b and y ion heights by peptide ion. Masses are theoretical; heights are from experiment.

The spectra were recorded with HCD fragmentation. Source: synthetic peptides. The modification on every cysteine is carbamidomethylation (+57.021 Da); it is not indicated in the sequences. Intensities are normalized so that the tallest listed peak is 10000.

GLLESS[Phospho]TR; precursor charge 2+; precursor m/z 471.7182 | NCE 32
#1 171.113=10000 "b2"
#2 175.119=7700 "y1"
#3 276.167=6499 "y2"
#4 772.324=6001 "y6"
#5 659.240=4700 "y5"
#6 530.197=4500 "y4"
#7 284.197=3101 "b3"
#8 386.665=1300 "y6^2"
#9 443.165=600 "y3"
#10 413.239=500 "b4"

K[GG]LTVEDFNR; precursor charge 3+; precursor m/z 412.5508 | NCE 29
#1 551.257=10000 "y4"
#2 680.300=9600 "y5"
#3 175.119=8101 "y1"
#4 457.277=7402 "b3"
#5 436.230=7202 "y3"
#6 356.229=5200 "b2"
#7 556.345=3501 "b4"
#8 779.368=2900 "y6"
#9 289.162=2800 "y2"

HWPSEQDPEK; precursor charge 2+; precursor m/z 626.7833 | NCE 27
#1 929.421=10000 "y8"
#2 324.146=6602 "b2"
#3 373.208=1801 "y3"
#4 880.358=1100 "b7"
#5 558.254=900 "y9^2"
#6 1115.500=900 "y9"
#7 832.368=300 "y7"
#8 147.113=200 "y1"
#9 488.235=200 "y4"
#10 616.294=200 "y5"
#11 1106.454=200 "b9"
#12 465.214=100 "y8^2"
#13 745.336=100 "y6"

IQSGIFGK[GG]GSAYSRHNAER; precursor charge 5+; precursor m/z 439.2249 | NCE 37
#1 624.297=10000 "y11^2"
#2 175.119=2300 "y1"
#3 595.787=2100 "y10^2"
#4 516.752=1899 "y8^2"
#5 552.271=1600 "y9^2"
#6 435.220=1400 "y7^2"
#7 626.300=1400 "y5"
#8 745.366=1200 "y12^2"
#9 242.150=1100 "b2"
#10 773.877=1000 "y13^2"
#11 489.242=600 "y4"
#12 375.199=500 "y3"
#13 386.203=500 "b4"
#14 847.411=400 "y14^2"
#15 304.162=200 "y2"
#16 313.654=200 "y5^2"
#17 329.182=200 "b3"
#18 391.704=200 "y6^2"
#19 516.254=200 "y13^3"
#20 565.277=200 "y14^3"
#21 188.103=100 "y3^2"
#22 497.247=100 "y12^3"
#23 499.287=100 "b5"

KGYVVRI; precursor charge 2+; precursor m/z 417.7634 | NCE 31
#1 706.425=10000 "y6"
#2 649.403=2200 "y5"
#3 486.340=1500 "y4"
#4 387.271=800 "y3"
#5 186.124=300 "b2"
#6 288.203=300 "y2"
#7 352.216=300 "b6^2"
#8 132.102=200 "y1"
#9 349.187=200 "b3"
#10 547.324=200 "b5"

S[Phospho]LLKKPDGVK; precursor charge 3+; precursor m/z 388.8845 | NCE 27
#1 442.782=10000 "y8^2"
#2 515.282=9800 "y5"
#3 386.240=7002 "y7^2"
#4 147.113=6299 "y1"
#5 258.145=6299 "y5^2"
#6 643.377=5000 "y6"
#7 303.203=4399 "y3"
#8 418.230=2500 "y4"
#9 322.192=1801 "y6^2"
#10 499.324=1400 "y9^2"
#11 771.472=700 "y7"
#12 246.181=300 "y2"
#13 281.090=300 "b2"
#14 650.364=300 "b5"
#15 394.174=200 "b3"

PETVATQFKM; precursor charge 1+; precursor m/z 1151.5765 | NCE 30
#1 328.150=10000 "b3"
#2 498.256=7998 "b5"
#3 654.328=7202 "y5"
#4 427.219=4700 "b4"
#5 727.362=4500 "b7"
#6 725.365=4399 "y6"
#7 227.103=3899 "b2"
#8 874.430=3701 "b8"
#9 278.153=3401 "y2"
#10 553.280=3401 "y4"
#11 425.222=3301 "y3"
#12 599.304=2800 "b6"
#13 1002.525=2600 "b9"
#14 925.481=1899 "y8"

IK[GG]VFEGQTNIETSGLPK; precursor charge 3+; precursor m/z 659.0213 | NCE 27
#1 731.393=10000 "y7"
#2 244.166=4299 "y2"
#3 602.351=4099 "y6"
#4 844.477=2900 "y8"
#5 958.520=2300 "y9"
#6 916.489=2000 "b7"
#7 1059.568=1500 "y10"
#8 788.430=1100 "b6"
#9 356.229=1000 "b2"
#10 501.303=1000 "y5"
#11 1131.579=1000 "b9"
#12 455.298=900 "b3"
#13 509.272=800 "b8^2"
#14 622.835=800 "b10^2"
#15 458.748=600 "b7^2"
#16 1017.536=600 "b8"
#17 414.271=500 "y4"
#18 566.293=500 "b9^2"
#19 394.719=400 "b6^2"
#20 147.113=300 "y1"
#21 422.742=300 "y8^2"
#22 530.288=300 "y10^2"
#23 366.208=200 "b5^2"
#24 687.349=200 "y13^2"
#25 810.417=200 "y15^2"
#26 1244.648=200 "y12"
#27 479.764=100 "y9^2"
#28 809.907=100 "b14^2"
#29 1373.706=100 "b11"

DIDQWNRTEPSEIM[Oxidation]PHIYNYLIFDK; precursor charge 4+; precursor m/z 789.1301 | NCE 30
#1 998.498=10000 "y16^2"
#2 975.801=9121 "y23^3"
#3 409.208=8247 "y3"
#4 229.118=7896 "b2"
#5 1075.546=4912 "y8"
#6 894.772=4561 "y21^3"
#7 1422.742=4561 "y11"
#8 1158.517=4385 "b9"
#9 262.140=4036 "y2"
#10 666.001=4036 "y16^3"
#11 711.874=4036 "y11^2"
#12 147.113=3684 "y1"
#13 832.746=3333 "y20^3"
#14 344.145=2632 "b3"
#15 522.292=2456 "y4"
#16 937.458=2106 "y22^3"
#17 663.348=1930 "y10^2"
#18 785.392=1930 "y12^2"
#19 949.971=1754 "y15^2"
#20 1188.630=1754 "y9"
#21 841.934=877 "y13^2"
#22 1029.475=877 "b8"
#23 472.204=702 "b4"
#24 635.376=702 "y5"
#25 794.731=702 "y19^3"
#26 906.455=526 "y14^2"

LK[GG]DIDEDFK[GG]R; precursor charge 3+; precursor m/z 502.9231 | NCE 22
#1 699.367=10000 "b5"
#2 679.352=9399 "y4"
#3 564.325=8301 "y3"
#4 417.257=5801 "y2"
#5 943.437=5298 "b7"
#6 282.666=4299 "y3^2"
#7 340.180=4199 "y4^2"
#8 404.701=3701 "y5^2"
#9 808.395=3401 "y5"
#10 472.222=3201 "b7^2"
#11 584.340=3101 "b4"
#12 828.410=3101 "b6"
#13 350.187=3000 "b5^2"
#14 175.119=2600 "y1"
#15 414.709=2600 "b6^2"
#16 471.256=2300 "b3"
#17 576.270=2100 "y8^2"
#18 356.229=1700 "b2"
#19 462.215=1600 "y6^2"
#20 518.757=1600 "y7^2"
#21 923.422=1600 "y6"
#22 666.825=900 "b9^2"
#23 292.674=300 "b4^2"
#24 545.756=300 "b8^2"
#25 1090.505=300 "b8"

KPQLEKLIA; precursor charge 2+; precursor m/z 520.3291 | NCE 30
#1 475.805=10000 "b8^2"
#2 419.263=5698 "b7^2"
#3 837.519=4900 "b7"
#4 203.139=4800 "y2"
#5 724.435=3301 "b6"
#6 456.282=3201 "y8^2"
#7 596.340=1899 "b5"
#8 467.298=1600 "b4"
#9 911.556=1300 "y8"
#10 226.155=1200 "b2"
#11 354.214=600 "b3"
#12 444.318=400 "y4"
#13 316.223=300 "y3"
#14 686.445=300 "y6"
#15 814.503=300 "y7"
#16 362.721=200 "b6^2"
#17 573.361=200 "y5"

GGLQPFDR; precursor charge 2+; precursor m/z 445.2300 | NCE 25
#1 534.267=10000 "y4"
#2 228.134=1700 "b3"
#3 662.326=1300 "y5"
#4 356.193=700 "b4"
#5 175.119=400 "y1"
#6 290.146=300 "y2"
#7 437.214=300 "y3"
#8 267.637=200 "y4^2"
#9 331.666=100 "y5^2"